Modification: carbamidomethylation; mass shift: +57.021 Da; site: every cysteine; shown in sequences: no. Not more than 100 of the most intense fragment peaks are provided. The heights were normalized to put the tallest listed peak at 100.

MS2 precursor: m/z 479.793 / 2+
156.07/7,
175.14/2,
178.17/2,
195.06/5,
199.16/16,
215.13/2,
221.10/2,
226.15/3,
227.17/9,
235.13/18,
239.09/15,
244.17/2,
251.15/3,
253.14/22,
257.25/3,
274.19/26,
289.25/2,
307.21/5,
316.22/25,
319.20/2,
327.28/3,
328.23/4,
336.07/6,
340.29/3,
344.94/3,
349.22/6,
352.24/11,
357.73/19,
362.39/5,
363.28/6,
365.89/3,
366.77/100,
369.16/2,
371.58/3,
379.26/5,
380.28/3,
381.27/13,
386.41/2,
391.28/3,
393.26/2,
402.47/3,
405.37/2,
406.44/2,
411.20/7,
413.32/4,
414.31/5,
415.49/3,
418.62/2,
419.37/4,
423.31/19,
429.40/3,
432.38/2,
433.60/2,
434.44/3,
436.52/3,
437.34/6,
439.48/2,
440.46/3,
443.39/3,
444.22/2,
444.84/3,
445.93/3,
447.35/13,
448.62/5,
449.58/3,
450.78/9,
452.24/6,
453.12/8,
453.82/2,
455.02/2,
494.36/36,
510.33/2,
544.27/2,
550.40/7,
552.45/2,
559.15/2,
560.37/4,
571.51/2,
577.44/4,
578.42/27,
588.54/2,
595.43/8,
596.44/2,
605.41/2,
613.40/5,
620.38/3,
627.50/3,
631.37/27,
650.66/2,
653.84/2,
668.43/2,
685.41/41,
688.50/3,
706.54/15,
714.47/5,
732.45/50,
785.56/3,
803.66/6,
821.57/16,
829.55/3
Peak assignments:
- 156.07: y1 +H
- 253.14: y2 +P
- 381.27: y3 +K
- 494.36: y4 +L
- 631.37: y5 +H
- 316.22: y5++
- 732.45: y6 +T
- 366.77: y6++
- 423.31: y7++ +I
- 227.17: b2 +LI
- 328.23: b3 +T
- 578.42: b5 +HL
- 706.54: b6 +K
- 235.13: y2-H2O
- 363.28: y3-H2O
- 714.47: y6-H2O
- 357.73: y6-H2O++
- 447.35: b4-H2O
- 560.37: b5-H2O
- 688.50: b6-H2O
- 785.56: b7-H2O
- 199.16: a2
Sequences that fit:
1. LITHLKPH (0.99)
Backbone bonds with an ion: 7 of 7 | Specificity: one end was not made by the enzyme

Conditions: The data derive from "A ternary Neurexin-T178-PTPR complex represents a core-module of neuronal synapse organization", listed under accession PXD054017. Species in the dataset: Mus musculus and Rattus norvegicus. Experimental condition: material: brain membrane fraction; treatment: affinity purification with anti-PTPRS; method: Orbitrap Elite, CID top10. Protease: trypsin. The method of fragmentation was CID. Fragment m/z values are accurate only to about 0.5.